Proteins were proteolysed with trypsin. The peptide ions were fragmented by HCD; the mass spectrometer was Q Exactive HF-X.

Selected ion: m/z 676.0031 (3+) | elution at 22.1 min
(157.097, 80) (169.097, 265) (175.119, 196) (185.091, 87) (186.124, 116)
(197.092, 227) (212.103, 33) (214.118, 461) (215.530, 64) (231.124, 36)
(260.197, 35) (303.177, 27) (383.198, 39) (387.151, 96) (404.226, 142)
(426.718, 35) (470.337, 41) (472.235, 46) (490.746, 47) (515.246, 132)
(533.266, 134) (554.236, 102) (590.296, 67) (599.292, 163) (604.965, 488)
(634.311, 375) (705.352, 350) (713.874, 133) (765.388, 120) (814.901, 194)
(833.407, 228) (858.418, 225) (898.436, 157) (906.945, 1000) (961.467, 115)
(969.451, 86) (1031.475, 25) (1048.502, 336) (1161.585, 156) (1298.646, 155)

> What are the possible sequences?
1. VNPSSDKHLSQQATETQR (confidence 0.99)

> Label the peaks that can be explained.
175.119,y1 +R
303.177,y2 +Q
404.226,y3 +T
533.266,y4 +E
634.311,y5 +T
705.352,y6 +A
833.407,y7 +Q
961.467,y8 +Q
1048.502,y9 +S
1161.585,y10 +L
1298.646,y11 +H
713.874,y12++ +K
814.901,y14++ +SD
858.418,y15++ +S
906.945,y16++ +P
604.965,y16+++
214.118,b2 +VN
472.235,y8-H2O++
1031.475,y9-NH3
898.436,y16-NH3++
197.092,b2-NH3
186.124,a2
157.097,int(PS-CO)
185.091,int(PS)
212.103,int(NP)
387.151,int(PSSD)
515.246,int(PSSDK)